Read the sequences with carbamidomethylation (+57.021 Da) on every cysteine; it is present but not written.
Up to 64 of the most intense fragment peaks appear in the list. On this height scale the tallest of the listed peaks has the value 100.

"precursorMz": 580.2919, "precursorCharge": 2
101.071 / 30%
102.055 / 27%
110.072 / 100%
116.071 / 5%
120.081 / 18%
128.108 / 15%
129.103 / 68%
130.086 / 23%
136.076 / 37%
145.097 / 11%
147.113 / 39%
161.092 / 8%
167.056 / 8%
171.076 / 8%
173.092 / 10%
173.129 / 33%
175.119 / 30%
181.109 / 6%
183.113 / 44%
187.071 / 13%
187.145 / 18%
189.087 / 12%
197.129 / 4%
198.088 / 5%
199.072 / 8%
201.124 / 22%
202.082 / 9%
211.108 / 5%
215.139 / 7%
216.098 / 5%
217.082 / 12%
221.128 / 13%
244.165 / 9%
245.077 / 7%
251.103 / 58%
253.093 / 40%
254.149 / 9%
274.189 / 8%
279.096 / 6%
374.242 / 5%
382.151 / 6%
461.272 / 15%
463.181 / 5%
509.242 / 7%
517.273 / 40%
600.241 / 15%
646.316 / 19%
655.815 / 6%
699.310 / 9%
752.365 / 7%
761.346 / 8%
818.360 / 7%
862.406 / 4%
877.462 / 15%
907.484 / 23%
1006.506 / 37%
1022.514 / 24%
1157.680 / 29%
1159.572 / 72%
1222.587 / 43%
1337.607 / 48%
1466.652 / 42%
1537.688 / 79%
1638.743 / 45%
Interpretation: HDFEAVSNLK
How sure: confident, 99%
Other candidates: none
Modified residues: none
Formula: C51H78N14O17
Calculated monoisotopic mass: 1158.5669 Da
Error: +2.0 ppm
Share of listed intensity explained: 35%
Backbone bonds with an ion: 6 of 9
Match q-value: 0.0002
Observed mass: 1158.569 Da
Residues the ladder does not order: F3-A5, N8-L9
What each peak is:
101.071 / 30% ?
102.055 / 27% immonium E
110.072 / 100% immonium H
116.071 / 5% ?
120.081 / 18% immonium F
128.108 / 15% ?
129.103 / 68% y1-H2O
130.086 / 23% y1-NH3
136.076 / 37% ?
145.097 / 11% ?
147.113 / 39% y1
161.092 / 8% ?
167.056 / 8% ?
171.076 / 8% ?
173.092 / 10% ?
173.129 / 33% ?
175.119 / 30% ?
181.109 / 6% ?
183.113 / 44% ?
187.071 / 13% ?
187.145 / 18% ?
189.087 / 12% ?
197.129 / 4% ?
198.088 / 5% ?
199.072 / 8% ?
201.124 / 22% ?
202.082 / 9% ?
211.108 / 5% ?
215.139 / 7% ?
216.098 / 5% ?
217.082 / 12% ?
221.128 / 13% ?
244.165 / 9% ?
245.077 / 7% ?
251.103 / 58% ?
253.093 / 40% b2
254.149 / 9% ?
274.189 / 8% ?
279.096 / 6% ?
374.242 / 5% y3
382.151 / 6% b3-H2O
461.272 / 15% y4
463.181 / 5% internal-DFEA
509.242 / 7% ?
517.273 / 40% ?
600.241 / 15% b5
646.316 / 19% ?
655.815 / 6% ?
699.310 / 9% b6
752.365 / 7% ?
761.346 / 8% ?
818.360 / 7% ?
862.406 / 4% ?
877.462 / 15% ?
907.484 / 23% y8
1006.506 / 37% ?
1022.514 / 24% y9
1157.680 / 29% ?
1159.572 / 72% prec
1222.587 / 43% ?
1337.607 / 48% ?
1466.652 / 42% ?
1537.688 / 79% ?
1638.743 / 45% ?

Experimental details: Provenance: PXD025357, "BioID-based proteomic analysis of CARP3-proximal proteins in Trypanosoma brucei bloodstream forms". Taxon: Trypanosoma brucei. Experimental condition: material: cells; time: bloodstream form. The digestion used trypsin. Instrument = Q Exactive. These are deconvoluted peaks, so an ion of higher charge, the precursor included, can appear at its 1+ m/z.